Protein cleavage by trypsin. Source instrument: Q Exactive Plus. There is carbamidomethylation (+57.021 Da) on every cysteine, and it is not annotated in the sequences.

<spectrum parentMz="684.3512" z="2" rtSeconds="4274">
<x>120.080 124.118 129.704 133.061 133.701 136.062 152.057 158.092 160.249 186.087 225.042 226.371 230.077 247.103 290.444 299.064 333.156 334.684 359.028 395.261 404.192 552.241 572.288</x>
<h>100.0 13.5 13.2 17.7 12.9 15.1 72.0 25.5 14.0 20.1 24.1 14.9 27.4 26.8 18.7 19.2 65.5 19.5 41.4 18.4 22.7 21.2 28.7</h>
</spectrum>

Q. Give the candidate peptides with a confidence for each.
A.
#1 NAFASVILFGTNN (almost certain)

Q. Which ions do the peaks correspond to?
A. 120.080 [immonium F]; 133.061 [y1]; 158.092 [a2]; 186.087 [b2]; 230.077 [y2-NH3]; 247.103 [y2]; 333.156 [b3]; 404.192 [b4]; 552.241 [y5]; 572.288 [b6-H2O]

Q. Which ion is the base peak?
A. At m/z 120.080: immonium F, corresponding to the immonium ion of phenylalanine.

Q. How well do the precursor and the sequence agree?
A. Calculation gives m/z 684.3513, hence an error of -0.2 ppm.

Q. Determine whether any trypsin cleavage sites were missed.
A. No.